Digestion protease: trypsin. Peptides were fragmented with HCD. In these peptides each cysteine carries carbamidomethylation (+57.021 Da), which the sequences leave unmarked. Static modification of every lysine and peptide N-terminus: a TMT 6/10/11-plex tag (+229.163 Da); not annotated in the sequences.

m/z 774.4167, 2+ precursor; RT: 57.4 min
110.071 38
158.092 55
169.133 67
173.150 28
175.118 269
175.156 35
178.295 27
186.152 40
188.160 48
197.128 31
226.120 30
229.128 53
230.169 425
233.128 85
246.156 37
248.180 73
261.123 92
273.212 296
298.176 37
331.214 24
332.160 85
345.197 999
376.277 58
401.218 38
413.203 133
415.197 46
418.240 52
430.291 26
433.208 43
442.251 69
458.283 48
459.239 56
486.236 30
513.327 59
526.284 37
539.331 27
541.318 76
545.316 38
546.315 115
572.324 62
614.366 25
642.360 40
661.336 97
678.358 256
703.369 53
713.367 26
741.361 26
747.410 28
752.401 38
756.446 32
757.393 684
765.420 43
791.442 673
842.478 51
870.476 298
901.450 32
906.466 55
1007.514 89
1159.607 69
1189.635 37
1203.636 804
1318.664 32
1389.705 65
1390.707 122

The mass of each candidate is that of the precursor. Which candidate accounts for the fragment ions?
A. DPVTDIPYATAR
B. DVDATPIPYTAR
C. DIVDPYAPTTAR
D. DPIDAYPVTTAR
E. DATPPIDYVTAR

Choice A (DPVTDIPYATAR).

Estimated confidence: 0.99
Fragment ions: 158.09: y1-NH3 | 169.13: int PV-CO | 175.12: y1 | 197.13: int PV | 229.13: y2-NH3 | 230.17: intact tag | 233.13: int PY-CO | 246.16: y2 | 261.12: int PY | 298.18: int PVT | 332.16: int PYA | 345.20: b1 | 401.22: y4-NH3 | 413.20: int PVTD | 418.24: y4 | 433.21: int PYAT | 442.25: b2 | 513.33: a3 | 526.28: int PVTDI | 541.32: b3 | 614.37: a4 | 642.36: b4 | 661.34: y6-NH3 | 678.36: y6 | 757.39: b5 | 791.44: y7 | 842.48: a6 | 870.48: b6 | 906.47: y8 | 1007.51: y9 | 1203.64: y11